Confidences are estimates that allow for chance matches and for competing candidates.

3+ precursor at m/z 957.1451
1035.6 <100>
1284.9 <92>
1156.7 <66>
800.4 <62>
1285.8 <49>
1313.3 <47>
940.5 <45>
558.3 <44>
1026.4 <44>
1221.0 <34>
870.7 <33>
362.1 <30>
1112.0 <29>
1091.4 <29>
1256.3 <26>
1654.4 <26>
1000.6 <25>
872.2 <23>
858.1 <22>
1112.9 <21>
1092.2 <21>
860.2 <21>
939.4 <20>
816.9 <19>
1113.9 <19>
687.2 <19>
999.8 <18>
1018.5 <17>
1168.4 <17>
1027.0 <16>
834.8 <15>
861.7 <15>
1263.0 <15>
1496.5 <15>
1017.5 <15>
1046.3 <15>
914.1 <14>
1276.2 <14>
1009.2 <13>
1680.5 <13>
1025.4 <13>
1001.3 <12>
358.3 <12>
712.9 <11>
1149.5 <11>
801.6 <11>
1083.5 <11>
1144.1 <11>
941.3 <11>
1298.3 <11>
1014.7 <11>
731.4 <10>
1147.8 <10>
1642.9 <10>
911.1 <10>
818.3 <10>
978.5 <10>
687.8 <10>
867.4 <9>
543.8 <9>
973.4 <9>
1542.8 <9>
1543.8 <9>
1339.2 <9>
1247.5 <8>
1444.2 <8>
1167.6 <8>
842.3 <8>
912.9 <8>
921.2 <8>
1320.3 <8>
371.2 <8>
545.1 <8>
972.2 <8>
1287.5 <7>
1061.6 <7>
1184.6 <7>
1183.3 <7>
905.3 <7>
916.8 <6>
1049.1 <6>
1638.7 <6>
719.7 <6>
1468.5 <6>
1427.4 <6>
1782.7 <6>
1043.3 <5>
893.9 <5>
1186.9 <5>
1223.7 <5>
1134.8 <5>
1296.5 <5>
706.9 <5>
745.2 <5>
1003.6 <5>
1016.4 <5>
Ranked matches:
1) DKYPNISYADLFQLASATAIEEAGGPK, probability 99%
Monoisotopic mass: 2868.4182 Da
Precursor error: -1.6 ppm
Bonds covered: 11 of 26
Protein: Probable L-ascorbate peroxidase 7, chloroplastic (APX7, Q7XJ02)
Location: 166-192
Organism: Oryza sativa
Observed mass: 2868.413 Da
Order taken from the database: D1-I6, Y8-D10, L11-A15, A17-A19, G25-K27
Assigned peaks: 358.3: y4 | 558.3: y6 | 687.2: y7 | 731.4: b6 | 800.4: y8 | 818.3: b7 | 870.7: b15(2+) | 914.1: b16(2+) | 940.5: b17-H2O(2+) | 1017.5: y20-H2O(2+) | 1026.4: y20(2+) | 1035.6: b19(2+) | 1147.8: b21-H2O(2+) | 1149.5: b10-H2O | 1156.7: b21(2+) | 1167.6: b10 | 1184.6: y13-NH3 | 1221.0: b22(2+) | 1276.2: b24-H2O(2+) | 1284.9: b24(2+) | 1313.3: y25(2+) or b25(2+)

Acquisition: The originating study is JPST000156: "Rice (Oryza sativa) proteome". organism=Oryza sativa. The sample: material: undifferentiated cultured cells; extract: tryptic digest; fraction: IEF fraction 1. The digestion used trypsin. Data acquired on LTQ Orbitrap. The fragment scans are low resolution (about ±0.5 m/z).